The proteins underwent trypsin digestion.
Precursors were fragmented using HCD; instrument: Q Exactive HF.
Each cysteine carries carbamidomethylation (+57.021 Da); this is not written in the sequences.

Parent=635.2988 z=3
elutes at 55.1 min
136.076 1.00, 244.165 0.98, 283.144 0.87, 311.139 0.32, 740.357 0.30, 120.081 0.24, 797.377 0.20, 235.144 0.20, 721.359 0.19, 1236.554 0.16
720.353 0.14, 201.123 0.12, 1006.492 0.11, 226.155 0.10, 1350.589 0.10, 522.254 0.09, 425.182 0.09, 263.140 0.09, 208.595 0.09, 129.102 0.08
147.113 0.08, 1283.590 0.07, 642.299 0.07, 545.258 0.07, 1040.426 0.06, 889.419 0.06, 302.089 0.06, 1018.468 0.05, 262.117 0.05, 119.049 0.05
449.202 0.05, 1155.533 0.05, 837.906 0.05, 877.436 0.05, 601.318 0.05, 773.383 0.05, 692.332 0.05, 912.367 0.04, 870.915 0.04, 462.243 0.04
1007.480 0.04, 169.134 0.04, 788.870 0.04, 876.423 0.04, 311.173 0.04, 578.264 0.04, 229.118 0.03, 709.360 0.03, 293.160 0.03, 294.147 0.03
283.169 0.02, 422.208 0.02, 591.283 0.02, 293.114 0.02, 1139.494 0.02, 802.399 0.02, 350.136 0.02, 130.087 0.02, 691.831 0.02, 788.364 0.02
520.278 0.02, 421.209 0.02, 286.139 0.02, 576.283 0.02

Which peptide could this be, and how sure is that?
{"YFNPVGAHESGSIGEDPK": 0.99}

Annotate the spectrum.
136.076 (Y immonium) | 244.165 (y2) | 283.144 (a2) | 311.139 (b2) | 740.357 (y15^2) | 120.081 (F immonium) | 797.377 (y16^2) | 201.123 (SI internal) | 226.155 (y2-H2O) | 425.182 (b3) | 129.102 (y1-H2O) | 147.113 (y1) | 1283.590 (y13) | 642.299 (y13^2) | 545.258 (y5) | 889.419 (y9) | 1018.468 (y10) | 262.117 (FN internal) | 1155.533 (y11) | 870.915 (y17^2) | 462.243 (PVGAH internal) | 788.870 (y16-NH3^2) | 311.173 (NPV internal) | 578.264 (y11^2) | 802.399 (y8) | 130.087 (y1-NH3) | 691.831 (y14^2)
Looks chimeric with: VYEGVPTPYDK (2+, m/z 634.31): 263.140 (b2) | 449.202 (b4) | 522.254 (y4) | 720.353 (y6) | 1006.492 (b9)